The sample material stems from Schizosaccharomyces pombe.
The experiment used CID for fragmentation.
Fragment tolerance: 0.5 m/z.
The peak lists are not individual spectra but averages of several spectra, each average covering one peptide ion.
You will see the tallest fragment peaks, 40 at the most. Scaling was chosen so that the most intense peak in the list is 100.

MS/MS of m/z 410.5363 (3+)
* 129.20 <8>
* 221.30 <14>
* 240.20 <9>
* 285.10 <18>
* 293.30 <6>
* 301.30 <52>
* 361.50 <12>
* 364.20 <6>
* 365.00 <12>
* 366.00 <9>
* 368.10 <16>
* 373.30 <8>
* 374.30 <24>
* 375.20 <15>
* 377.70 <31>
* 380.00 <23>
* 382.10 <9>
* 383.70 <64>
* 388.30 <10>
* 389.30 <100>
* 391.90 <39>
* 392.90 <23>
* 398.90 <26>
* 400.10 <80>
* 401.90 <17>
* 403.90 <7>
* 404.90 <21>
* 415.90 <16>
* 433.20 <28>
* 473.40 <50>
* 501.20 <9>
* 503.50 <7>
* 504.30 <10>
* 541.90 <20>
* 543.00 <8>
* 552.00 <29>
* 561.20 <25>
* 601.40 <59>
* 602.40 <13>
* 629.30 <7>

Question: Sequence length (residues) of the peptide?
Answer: The peptide is 10 residues long.

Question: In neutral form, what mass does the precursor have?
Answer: (m/z − 1.00728) × 3 = 1228.587 Da.

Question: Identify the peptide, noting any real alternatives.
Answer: M(ox)HDTKPEISR
Assignment confidence: almost certain

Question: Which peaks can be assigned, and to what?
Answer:
- y4, 504.30
- y5, 601.40
- y5²⁺, 301.30
- y7²⁺, 415.90
- y8²⁺, 473.40
- y9²⁺, 541.90
- b2, 285.10
- b3, 400.10
- b4, 501.20
- b5, 629.30
- b3-H2O, 382.10
- prec-H2O³⁺, 404.90
- y5 M+1, 602.40

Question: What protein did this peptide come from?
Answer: mRNA export factor elf1 (elf1, O14134), residues 188 to 197.